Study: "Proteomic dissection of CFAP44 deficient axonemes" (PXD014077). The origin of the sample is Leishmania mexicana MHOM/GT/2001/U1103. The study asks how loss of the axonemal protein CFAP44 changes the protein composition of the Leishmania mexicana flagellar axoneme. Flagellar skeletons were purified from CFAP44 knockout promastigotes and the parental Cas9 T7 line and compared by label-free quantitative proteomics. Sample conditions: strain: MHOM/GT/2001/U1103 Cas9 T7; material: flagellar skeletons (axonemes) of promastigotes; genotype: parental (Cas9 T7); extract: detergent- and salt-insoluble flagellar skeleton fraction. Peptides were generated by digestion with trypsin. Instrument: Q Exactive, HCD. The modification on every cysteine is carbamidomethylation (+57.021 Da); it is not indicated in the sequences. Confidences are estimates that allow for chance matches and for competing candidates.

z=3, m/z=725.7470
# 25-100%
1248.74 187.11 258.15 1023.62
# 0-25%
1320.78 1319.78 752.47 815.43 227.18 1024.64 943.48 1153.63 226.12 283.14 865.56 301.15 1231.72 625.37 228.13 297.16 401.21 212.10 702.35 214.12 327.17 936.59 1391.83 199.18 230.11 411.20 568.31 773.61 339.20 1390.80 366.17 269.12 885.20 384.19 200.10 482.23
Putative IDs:
  SVAVGAASAAAAPQSALHTLILR | 90%
Modified residues: none | Formula: C95H163N29O29 | Monoisotopic mass: 2174.2172 Da | From protein: Uncharacterized protein (LMXM_11_0890, E9ANN3) | Protein positions: 584-606 | Measured neutral mass: 2174.219 Da | Order not shown by the fragments: S1-V2, V4-A10, P13-Q14, H18-R23
Interpreted peaks: {"y11": 1248.74, "b2": 187.11, "b3": 258.15, "y9": 1023.62, "y12 isotope": 1320.78, "y12": 1319.78, "y6": 752.47, "int(LI)": 227.18, "int(PQ)": 226.12, "y7": 865.56, "int(AASA)": 301.15, "y11-NH3": 1231.72, "int(AVG)": 228.13, "int(APQ)": 297.16, "int(AAS-H2O)": 212.10, "int(AAA)": 214.12, "y8": 936.59, "int(LI-CO)": 199.18, "int(AAS)": 230.11, "b4-H2O": 339.20, "y13": 1390.80, "int(GAA)": 200.10}